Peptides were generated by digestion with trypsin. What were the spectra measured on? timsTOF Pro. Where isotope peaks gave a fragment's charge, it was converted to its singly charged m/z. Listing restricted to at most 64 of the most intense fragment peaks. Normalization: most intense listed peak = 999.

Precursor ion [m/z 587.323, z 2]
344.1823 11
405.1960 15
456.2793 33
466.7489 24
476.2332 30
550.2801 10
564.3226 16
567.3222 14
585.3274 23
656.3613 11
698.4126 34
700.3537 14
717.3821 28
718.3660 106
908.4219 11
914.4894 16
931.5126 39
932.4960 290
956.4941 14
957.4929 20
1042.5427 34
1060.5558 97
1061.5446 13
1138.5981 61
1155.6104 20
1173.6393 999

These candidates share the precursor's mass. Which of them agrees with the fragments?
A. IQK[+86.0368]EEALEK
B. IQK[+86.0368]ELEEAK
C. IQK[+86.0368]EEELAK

Answer: B, IQK[+86.0368]ELEEAK. Matched b and y ions stand at 6 for A, 9 for B and 7 for C.

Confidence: 0.90
Peak identities:
476.2332	y4
718.3660	y6
932.4960	y7
466.7489	y7++
1060.5558	y8
456.2793	b3
585.3274	b4
698.4126	b5
956.4941	b7
700.3537	y6-H2O
914.4894	y7-H2O
1042.5427	y8-H2O
567.3222	b4-H2O
1173.6393	precursor